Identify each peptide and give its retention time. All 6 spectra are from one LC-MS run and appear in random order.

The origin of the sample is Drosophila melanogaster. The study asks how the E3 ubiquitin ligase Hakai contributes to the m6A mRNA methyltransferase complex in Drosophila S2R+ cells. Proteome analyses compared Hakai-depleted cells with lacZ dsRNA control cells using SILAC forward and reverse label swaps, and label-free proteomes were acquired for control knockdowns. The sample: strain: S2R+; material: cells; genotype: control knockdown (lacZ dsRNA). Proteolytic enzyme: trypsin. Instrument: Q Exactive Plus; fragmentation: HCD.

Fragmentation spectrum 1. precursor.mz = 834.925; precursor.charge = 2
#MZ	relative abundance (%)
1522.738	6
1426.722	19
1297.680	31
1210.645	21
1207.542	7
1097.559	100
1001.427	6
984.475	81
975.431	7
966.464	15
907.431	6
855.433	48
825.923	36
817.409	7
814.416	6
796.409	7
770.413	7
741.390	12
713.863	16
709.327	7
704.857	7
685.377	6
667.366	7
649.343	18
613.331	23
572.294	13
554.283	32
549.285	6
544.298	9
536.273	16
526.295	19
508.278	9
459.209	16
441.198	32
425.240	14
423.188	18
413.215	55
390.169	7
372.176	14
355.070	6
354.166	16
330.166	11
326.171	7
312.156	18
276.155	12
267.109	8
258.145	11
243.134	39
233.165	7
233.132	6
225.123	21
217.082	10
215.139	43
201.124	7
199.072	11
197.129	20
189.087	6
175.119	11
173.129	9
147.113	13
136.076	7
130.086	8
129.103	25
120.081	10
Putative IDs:
1) ELESLLENQSIHEK - 99%
Peak identities: y9 at 1097.559, y8 at 984.475, y3 at 413.215, y7 at 855.433, a2 at 215.139, b2 at 243.134, parent-H2O^2 at 825.923, b5-H2O at 554.283, b4-H2O at 441.198, y11 at 1297.680, y1-H2O at 129.103, y5 at 613.331, b2-H2O at 225.123, y10 at 1210.645, y12 at 1426.722, y4 at 526.295, y11^2 at 649.343, internal LES-H2O at 312.156, b4 at 459.209, y12^2 at 713.863, b3-H2O at 354.166, y8-H2O at 966.464, b3 at 372.176, b5 at 572.294, y1 at 147.113, y2 at 276.155, y6 at 741.390, y2-H2O at 258.145, internal LES at 330.166, internal ES-H2O at 199.072, internal ES at 217.082, a5 at 544.298, internal SL-CO at 173.129, internal HE at 267.109, y1-NH3 at 130.086, internal SL at 201.124, b7-H2O at 796.409, y12-H2O^2 at 704.857, b6-H2O at 667.366, b7 at 814.416, y9^2 at 549.285, internal ES-CO at 189.087, b13 at 1522.738, b6 at 685.377
Retention time: 115.2 min

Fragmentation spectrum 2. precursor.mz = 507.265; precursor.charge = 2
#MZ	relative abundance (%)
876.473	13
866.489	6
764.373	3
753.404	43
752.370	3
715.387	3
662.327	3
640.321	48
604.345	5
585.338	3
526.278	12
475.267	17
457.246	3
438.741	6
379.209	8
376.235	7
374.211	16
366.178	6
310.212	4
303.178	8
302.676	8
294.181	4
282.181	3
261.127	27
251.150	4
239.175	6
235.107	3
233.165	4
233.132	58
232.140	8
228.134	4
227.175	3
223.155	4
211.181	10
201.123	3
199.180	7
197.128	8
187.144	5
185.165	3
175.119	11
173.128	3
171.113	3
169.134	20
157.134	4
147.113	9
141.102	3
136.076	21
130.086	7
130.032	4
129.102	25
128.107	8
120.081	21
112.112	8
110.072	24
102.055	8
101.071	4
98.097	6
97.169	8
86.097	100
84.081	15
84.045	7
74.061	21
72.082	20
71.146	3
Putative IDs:
1) M[Oxidation]LINFFGR - 99%
Peak identities: immonium L/I at 86.097, a2 at 233.132, y5 at 640.321, y6 at 753.404, b2 at 261.127, immonium F at 120.081, parent-CH4SO^2 at 475.267, b3 at 374.211, y4 at 526.278, y1 at 175.119, y3 at 379.209, y2 at 232.140, b2-CH4SO at 197.128, internal LI-CO at 199.180, y7 at 866.489, b3-CH4SO at 310.212, internal IN at 228.134, internal LI at 227.175, b6-H2O at 764.373
Retention time: 158.8 min

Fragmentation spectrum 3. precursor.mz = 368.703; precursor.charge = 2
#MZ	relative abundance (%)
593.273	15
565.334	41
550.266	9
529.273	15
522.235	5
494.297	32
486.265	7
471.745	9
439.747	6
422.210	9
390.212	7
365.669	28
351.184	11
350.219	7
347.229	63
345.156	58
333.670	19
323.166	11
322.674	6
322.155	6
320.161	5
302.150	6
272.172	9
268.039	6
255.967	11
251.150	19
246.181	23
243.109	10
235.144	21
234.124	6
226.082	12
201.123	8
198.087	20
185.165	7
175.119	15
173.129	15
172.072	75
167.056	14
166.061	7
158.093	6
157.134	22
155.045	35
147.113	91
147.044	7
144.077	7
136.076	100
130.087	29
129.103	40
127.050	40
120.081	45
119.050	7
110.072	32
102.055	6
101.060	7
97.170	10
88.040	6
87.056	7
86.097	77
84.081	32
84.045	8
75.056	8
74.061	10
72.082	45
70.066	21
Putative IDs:
1) GNAFTVK - 99%
Peak identities: y1 at 147.113, b2 at 172.072, y3 at 347.229, immonium V at 72.082, immonium F at 120.081, y5 at 565.334, y1-H2O at 129.103, b2-NH3 at 155.045, y4 at 494.297, immonium K-NH3 at 84.081, y1-NH3 at 130.087, y2 at 246.181, b3-NH3 at 226.082, immonium T at 74.061, b3 at 243.109, immonium N at 87.056, a2 at 144.077, internal AFT-H2O at 302.150, internal AFT at 320.161
Retention time: 46.4 min

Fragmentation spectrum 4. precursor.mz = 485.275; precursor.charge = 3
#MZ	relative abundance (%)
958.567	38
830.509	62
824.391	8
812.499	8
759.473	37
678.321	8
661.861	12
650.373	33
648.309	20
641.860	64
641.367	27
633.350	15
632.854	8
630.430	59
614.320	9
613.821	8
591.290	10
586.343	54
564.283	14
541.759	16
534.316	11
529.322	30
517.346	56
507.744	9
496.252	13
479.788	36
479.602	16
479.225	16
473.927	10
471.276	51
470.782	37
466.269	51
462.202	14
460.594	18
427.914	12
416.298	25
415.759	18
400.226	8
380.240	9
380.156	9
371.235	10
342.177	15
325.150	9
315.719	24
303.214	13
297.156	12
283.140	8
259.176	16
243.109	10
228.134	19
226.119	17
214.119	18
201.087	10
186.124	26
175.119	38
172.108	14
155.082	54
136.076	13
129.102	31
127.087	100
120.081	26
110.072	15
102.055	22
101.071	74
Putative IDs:
1) GPQNVQAELTLKR - 99%
Peak identities: a2 at 127.087, immonium Q at 101.071, y11-NH3^2 at 641.860, y7 at 830.509, y5 at 630.430, y4 at 517.346, y10^2 at 586.343, b2 at 155.082, y12^3 at 466.269, y8-NH3^2 at 471.276, y1 at 175.119, y8 at 958.567, y8-H2O^2 at 470.782, y6 at 759.473, y8^2 at 479.788, y11^2 at 650.373, y9^2 at 529.322, y11-H2O^2 at 641.367, internal NV-CO at 186.124, y3 at 416.298, y5^2 at 315.719, immonium E at 102.055, internal VQ at 228.134, y7^2 at 415.759, internal NV at 214.119, internal PQ at 226.119, b5-NH3 at 479.225, parent-NH3^3 at 479.602, y4^2 at 259.176, internal QNV at 342.177, b5 at 496.252, y2 at 303.214, y6-H2O^2 at 371.235, internal AE at 201.087, internal QN at 243.109, y6^2 at 380.240, b4-NH3 at 380.156, b7-NH3 at 678.321, b3 at 283.140, y7-H2O at 812.499, b8 at 824.391
Retention time: 90.9 min

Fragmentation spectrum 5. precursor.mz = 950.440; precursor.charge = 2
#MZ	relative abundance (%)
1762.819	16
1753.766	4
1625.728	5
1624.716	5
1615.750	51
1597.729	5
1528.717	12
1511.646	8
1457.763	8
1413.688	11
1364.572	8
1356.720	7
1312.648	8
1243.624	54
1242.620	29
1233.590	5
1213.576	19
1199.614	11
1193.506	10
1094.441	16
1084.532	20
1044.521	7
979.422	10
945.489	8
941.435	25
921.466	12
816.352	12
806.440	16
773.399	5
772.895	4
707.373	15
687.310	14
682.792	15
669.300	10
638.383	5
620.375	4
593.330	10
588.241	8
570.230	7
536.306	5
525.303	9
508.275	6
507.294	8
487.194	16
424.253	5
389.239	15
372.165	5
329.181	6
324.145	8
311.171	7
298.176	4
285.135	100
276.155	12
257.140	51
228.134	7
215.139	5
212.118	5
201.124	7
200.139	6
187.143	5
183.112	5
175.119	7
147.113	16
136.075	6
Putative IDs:
1) HFSDTVEYDVNGFLEK - 99%
Peak identities: b2 at 285.135, a2 at 257.140, y14 at 1615.750, parent-H2O^2 at 941.435, y9 at 1084.532, y10 at 1213.576, b4 at 487.194, y7 at 806.440, y15 at 1762.819, y1 at 147.113, b9 at 1094.441, b12^2 at 682.792, y3 at 389.239, y6 at 707.373, b6 at 687.310, y8 at 921.466, y13 at 1528.717, b7 at 816.352, y2 at 276.155, y12 at 1413.688, y5 at 593.330, b10 at 1193.506, b8 at 979.422, b6-H2O at 669.300, b5 at 588.241, y11 at 1312.648, b12 at 1364.572, b13 at 1511.646, b5-H2O at 570.230, internal TV at 201.124, immonium Y at 136.075, b3 at 372.165, y4 at 536.306, b14+i at 1625.728, internal TV-H2O at 183.112, y14-H2O at 1597.729, b14 at 1624.716, b15 at 1753.766
Retention time: 163.5 min

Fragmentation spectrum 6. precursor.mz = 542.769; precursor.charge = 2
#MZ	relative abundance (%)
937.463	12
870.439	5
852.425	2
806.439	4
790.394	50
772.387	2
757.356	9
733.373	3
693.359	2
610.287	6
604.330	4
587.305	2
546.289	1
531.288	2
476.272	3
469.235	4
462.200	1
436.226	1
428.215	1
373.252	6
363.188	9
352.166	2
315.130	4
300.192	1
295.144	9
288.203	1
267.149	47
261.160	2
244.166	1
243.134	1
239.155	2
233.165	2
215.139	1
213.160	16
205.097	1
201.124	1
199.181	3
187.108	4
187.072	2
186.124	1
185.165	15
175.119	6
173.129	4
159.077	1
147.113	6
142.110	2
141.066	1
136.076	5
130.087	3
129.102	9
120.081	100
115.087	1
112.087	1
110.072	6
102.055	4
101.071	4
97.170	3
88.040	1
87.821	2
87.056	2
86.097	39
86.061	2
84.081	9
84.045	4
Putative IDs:
1) FFGEQLSEK - 99%
Peak identities: immonium F at 120.081, y7 at 790.394, a2 at 267.149, immonium L/I at 86.097, y8 at 937.463, y1-H2O at 129.102, b2 at 295.144, immonium K-NH3 at 84.081, y3 at 363.188, y1 at 147.113, immonium E-H2O at 84.045, immonium E at 102.055, y8^2 at 469.235, internal LS-CO at 173.129, immonium Q at 101.071, internal GEQ at 315.130, y5 at 604.330, y4 at 476.272, y1-NH3 at 130.087, y6 at 733.373, y7-H2O at 772.387, internal GE at 187.072, y5-NH3 at 587.305, b3 at 352.166, internal LS at 201.124, internal FG at 205.097, internal GEQL at 428.215, internal GE-CO at 159.077, internal FGEQ at 462.200
Retention time: 103.9 min